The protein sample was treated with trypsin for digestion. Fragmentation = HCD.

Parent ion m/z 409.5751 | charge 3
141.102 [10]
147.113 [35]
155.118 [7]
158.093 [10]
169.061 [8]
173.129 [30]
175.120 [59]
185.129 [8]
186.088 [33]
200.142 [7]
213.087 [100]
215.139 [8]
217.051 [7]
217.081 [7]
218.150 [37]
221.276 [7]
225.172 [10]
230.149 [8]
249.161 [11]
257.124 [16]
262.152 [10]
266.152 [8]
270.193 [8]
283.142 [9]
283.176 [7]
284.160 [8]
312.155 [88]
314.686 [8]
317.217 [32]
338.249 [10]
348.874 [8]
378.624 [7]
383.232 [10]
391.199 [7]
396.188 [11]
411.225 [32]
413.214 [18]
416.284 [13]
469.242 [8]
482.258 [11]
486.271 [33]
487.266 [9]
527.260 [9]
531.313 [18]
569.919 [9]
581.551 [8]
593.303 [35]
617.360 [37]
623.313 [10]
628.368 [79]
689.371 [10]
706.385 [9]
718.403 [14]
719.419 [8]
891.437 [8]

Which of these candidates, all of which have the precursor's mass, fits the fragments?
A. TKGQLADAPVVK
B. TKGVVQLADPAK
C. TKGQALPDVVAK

C
For the b and y ions, the match counts are 5 for A, 3 for B and 9 for C.

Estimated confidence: high
Explained peaks: 147.11 -> y1; 218.15 -> y2; 230.15 -> b2; 257.12 -> internal-GQA; 312.16 -> internal-PDV; 314.69 -> y6 2+; 317.22 -> y3; 411.23 -> internal-PDVV; 416.28 -> y4; 469.24 -> b5-NH3; 482.26 -> internal-PDVVA; 486.27 -> b5; 531.31 -> y5; 628.37 -> y6